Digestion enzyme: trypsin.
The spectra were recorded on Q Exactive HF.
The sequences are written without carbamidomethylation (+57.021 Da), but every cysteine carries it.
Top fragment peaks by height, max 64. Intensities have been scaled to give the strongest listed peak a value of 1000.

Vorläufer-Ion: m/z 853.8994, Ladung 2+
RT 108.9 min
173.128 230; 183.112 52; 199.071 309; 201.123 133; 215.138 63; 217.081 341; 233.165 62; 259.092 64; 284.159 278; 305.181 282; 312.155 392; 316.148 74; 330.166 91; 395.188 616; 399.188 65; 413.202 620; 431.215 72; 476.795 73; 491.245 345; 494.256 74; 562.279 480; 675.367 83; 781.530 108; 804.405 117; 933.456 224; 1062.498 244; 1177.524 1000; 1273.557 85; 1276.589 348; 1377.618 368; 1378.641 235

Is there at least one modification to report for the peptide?
None to report.

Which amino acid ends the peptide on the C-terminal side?
That is glutamine (Q).

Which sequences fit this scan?
ESITVDEEEIKAESQ, high, 95%; else ESITVDEEEIAKESQ, very low, 5%

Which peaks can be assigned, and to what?
173.128 int SI-CO; 183.112 int SI-H2O; 199.071 b2-H2O; 201.123 int SI; 215.138 int IT; 217.081 b2; 259.092 int EE; 312.155 b3-H2O; 316.148 int TVD; 330.166 b3; 413.202 b4-H2O; 431.215 b4; 562.279 y5; 675.367 y6; 804.405 y7; 933.456 y8; 1062.498 y9; 1177.524 y10; 1276.589 y11; 1377.618 y12

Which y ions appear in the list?
y5, y6, y7, y8, y9, y10, y11 and y12.

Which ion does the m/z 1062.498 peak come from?
That peak, m/z 1062.498, is y9: the last 9 residues (EEEIKAESQ), charge 1+.

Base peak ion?
The peak at m/z 1177.524 is the ion y10, which here means the last 10 residues (DEEEIKAESQ), charge 1+.

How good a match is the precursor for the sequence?
Theoretical m/z 853.9020; mass error -3.0 ppm.